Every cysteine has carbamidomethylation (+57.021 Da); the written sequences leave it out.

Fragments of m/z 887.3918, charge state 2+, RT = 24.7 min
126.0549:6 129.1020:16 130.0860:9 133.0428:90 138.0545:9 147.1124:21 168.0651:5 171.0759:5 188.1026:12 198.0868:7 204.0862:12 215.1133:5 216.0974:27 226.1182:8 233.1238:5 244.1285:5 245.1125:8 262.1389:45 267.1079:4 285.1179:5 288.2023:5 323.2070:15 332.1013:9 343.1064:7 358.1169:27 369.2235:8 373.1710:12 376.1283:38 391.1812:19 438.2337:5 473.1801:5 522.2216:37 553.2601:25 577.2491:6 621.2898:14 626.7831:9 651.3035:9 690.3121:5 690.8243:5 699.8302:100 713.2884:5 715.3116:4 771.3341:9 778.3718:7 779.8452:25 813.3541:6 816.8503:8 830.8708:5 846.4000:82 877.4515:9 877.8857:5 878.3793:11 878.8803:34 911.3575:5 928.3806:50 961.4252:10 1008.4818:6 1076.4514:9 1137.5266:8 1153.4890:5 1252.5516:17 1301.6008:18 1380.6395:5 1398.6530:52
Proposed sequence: NTCPPKDDPQVMEDK
ID confidence: 0.99
PTMs: only the fixed ones; Bond coverage: 11 of 14
Assigned peaks: 147.11 y1; 262.14 y2; 391.18 y3; 522.22 y4; 621.29 y5; 846.40 y7; 961.43 y8; 1076.45 y9; 1301.60 y11; 651.30 y11++; 1398.65 y12; 699.83 y12++; 779.85 y13++; 216.10 b2; 376.13 b3; 473.18 b4; 813.35 b7; 928.38 b8; 1153.49 b10; 577.25 b10++; 1252.55 b11; 626.78 b11++; 129.10 y1-H2O; 130.09 y1-NH3; 244.13 y2-H2O; 245.11 y2-NH3; 373.17 y3-H2O; 1380.64 y12-H2O; 690.82 y12-H2O++; 771.33 y13-NH3++; 198.09 b2-H2O; 358.12 b3-H2O; 911.36 b8-NH3; 188.10 a2; 878.38 precursor-H2O++; 878.88 precursor-NH3++; 226.12 internal-PQ; 323.21 internal-PPK; 438.23 internal-PPKD; 553.26 internal-PPKDD; 133.04 imm(C(cam))

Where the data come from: The origin of the sample is Homo sapiens. Sample conditions: method: strong cation exchange fractionation; extract: strong cation exchange peptide fraction; fraction: SCX fraction 3. For digestion, trypsin was used. Fragment ions were generated by HCD.